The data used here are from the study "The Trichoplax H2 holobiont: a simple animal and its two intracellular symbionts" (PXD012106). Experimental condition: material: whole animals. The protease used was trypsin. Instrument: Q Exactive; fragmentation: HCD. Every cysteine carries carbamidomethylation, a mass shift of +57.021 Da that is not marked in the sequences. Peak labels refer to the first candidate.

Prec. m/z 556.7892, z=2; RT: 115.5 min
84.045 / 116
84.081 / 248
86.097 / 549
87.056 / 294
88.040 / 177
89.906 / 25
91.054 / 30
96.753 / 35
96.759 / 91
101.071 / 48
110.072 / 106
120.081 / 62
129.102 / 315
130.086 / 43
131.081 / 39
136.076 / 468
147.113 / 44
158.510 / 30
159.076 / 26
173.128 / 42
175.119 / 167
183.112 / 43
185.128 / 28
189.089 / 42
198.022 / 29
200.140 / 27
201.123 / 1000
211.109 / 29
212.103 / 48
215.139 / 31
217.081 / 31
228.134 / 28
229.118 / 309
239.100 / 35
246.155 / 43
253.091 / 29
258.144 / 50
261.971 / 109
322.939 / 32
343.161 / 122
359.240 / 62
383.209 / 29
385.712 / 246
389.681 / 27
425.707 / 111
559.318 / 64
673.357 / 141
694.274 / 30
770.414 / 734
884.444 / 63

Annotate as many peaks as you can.
84.045 = E-H2O immonium | 86.097 = L/I immonium | 87.056 = N immonium | 88.040 = a1 | 175.119 = y1 | 185.128 = int. IA | 200.140 = int. LN-CO | 201.123 = a2 | 211.109 = b2-H2O | 212.103 = int. NP | 228.134 = int. LN | 229.118 = b2 | 246.155 = y2 | 343.161 = b3 | 359.240 = y3 | 385.712 = y7++ | 559.318 = y5 | 673.357 = y6 | 770.414 = y7

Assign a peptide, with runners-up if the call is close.
DLNPNAEIAR [0.99]

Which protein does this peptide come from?
T-complex protein 1 subunit zeta (TRIADDRAFT_38421, B3SAN6, Trichoplax adhaerens), residues 6 to 15.

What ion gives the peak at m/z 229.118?
The identity of the m/z 229.118 peak is b2: the first 2 residues (DL), charge 1+.